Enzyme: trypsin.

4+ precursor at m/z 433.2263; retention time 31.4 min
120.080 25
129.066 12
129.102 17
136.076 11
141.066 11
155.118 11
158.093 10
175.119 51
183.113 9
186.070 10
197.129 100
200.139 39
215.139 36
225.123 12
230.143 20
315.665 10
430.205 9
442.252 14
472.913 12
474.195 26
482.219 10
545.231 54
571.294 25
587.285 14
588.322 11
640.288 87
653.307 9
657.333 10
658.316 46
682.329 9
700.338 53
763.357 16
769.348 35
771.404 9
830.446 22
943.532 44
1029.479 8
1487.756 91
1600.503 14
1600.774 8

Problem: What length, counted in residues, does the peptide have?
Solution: It has 14 residues.

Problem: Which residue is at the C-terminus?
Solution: Arginine, symbol R.

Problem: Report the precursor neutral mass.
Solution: 1728.876 Da, obtained as 4 × (m/z − 1.00728).

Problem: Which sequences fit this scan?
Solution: ELASRDDLLEEQRR (confident, 99%)

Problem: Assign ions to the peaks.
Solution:
y1	175.119
y3 2+	230.143
y4	588.322
y6	830.446
y7	943.532
y11 3+	472.913
y12	1487.756
b12 2+	700.338
y1-NH3	158.093
y3-NH3	442.252
y4-NH3	571.294
b2-H2O	225.123
b7-H2O	769.348
a2	215.139
ASRD internal	430.205
SRDD internal	474.195